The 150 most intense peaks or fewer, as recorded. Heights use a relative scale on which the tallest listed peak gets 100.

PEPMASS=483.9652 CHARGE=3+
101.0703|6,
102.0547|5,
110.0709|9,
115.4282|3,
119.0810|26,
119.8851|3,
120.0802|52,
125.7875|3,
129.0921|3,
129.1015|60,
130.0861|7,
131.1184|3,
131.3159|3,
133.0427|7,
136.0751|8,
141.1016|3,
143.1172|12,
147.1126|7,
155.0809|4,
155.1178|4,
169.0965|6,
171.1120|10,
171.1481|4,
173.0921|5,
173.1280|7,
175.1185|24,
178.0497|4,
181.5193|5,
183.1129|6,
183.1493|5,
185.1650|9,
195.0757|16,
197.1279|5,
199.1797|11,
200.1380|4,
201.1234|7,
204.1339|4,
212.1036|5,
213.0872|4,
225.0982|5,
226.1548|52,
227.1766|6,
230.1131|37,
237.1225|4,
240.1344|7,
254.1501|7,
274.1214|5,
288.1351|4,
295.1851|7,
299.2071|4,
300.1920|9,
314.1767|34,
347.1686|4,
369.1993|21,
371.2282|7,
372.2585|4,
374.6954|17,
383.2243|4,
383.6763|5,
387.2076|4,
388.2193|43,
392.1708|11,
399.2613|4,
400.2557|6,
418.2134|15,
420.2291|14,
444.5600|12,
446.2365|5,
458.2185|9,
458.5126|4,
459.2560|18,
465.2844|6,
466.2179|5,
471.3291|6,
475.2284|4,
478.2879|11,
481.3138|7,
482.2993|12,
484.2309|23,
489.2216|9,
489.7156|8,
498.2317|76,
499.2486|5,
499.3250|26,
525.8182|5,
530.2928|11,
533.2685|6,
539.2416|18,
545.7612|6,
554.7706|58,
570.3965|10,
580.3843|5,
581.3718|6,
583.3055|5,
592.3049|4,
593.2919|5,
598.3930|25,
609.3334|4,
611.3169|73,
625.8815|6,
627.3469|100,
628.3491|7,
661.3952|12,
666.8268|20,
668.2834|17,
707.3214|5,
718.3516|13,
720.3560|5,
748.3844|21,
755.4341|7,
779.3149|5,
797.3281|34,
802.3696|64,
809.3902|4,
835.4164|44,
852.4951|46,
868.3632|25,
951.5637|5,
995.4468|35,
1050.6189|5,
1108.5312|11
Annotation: y7 = 627.3469, y1-H2O = 129.1015, y9 = 852.4951, y4 = 388.2193, y7²⁺ = 314.1767, b5 = 499.3250, b6 = 598.3930, y5 = 459.2560, b5-NH3 = 482.2993, y14²⁺ = 661.3952, parent-NH3³⁺ = 478.2879, y6 = 530.2928, a6 = 570.3965, int(TVV) = 300.1920, int(ATVV) = 371.2282, int(PAA) = 240.1344, y7 13C = 628.3491, y1 = 147.1126, y8 = 755.4341, y1-NH3 = 130.0861, b5-H2O = 481.3138, b6-NH3 = 581.3718, b4 = 400.2557, y13²⁺ = 625.8815, a5 = 471.3291, int(PKPAA) = 465.2844, b2-NH3 = 183.1129, y11²⁺ = 525.8182, b6-H2O = 580.3843, y10 = 951.5637, int(TVVV) = 399.2613, b2 = 200.1380, a4 = 372.2585, y2 = 204.1339, y7-H2O = 609.3334, b4-NH3 = 383.2243
Interpretation: KATVVVPKPAAPSGK
Match confidence: 0.99
Modifications: none
Calculated monoisotopic mass: 1448.8715 Da
Precursor error: +1.6 ppm
Explained intensity: 32%
Cleavages seen: 12 of 14
Protein match: Microneme protein, putative (TGME49_208730, S8GKM2)
Organism: Toxoplasma gondii

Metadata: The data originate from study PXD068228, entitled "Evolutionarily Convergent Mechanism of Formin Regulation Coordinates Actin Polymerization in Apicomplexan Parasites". Species: Toxoplasma gondii ME49. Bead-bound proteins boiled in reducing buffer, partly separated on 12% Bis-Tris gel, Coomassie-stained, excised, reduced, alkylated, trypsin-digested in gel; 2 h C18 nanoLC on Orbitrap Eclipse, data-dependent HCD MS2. The sample: strain: ME49; extract: in-gel tryptic digest. The proteins underwent trypsin digestion. The peptides were measured on Orbitrap Eclipse.